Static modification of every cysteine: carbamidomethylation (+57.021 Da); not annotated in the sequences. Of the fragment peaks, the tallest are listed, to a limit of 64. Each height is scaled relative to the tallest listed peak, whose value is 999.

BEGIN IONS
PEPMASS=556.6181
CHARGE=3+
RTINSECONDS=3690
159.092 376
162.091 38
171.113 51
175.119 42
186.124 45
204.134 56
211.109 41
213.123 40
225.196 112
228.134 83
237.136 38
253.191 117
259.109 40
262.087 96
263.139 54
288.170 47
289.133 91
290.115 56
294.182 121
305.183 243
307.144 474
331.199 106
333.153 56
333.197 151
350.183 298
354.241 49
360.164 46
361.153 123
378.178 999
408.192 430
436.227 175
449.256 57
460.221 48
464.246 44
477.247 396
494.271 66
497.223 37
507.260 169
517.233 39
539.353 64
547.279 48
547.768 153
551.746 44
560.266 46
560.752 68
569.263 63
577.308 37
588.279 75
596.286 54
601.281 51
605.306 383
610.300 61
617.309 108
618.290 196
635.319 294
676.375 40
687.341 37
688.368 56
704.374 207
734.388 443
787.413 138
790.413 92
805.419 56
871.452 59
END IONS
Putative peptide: unknown
Precursor neutral mass: 1666.832 Da

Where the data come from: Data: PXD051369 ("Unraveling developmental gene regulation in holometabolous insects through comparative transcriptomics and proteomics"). The sample was sourced from Bombyx mori. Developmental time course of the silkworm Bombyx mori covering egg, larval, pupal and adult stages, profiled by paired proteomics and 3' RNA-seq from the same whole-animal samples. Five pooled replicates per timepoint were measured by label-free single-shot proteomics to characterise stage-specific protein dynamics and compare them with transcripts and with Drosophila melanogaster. Recorded for this sample: material: whole animal; time: egg, freshly laid (white); stage: egg. Proteins were subjected to digestion with trypsin. MS instrument: Orbitrap Exploris 480 | fragmentation: HCD.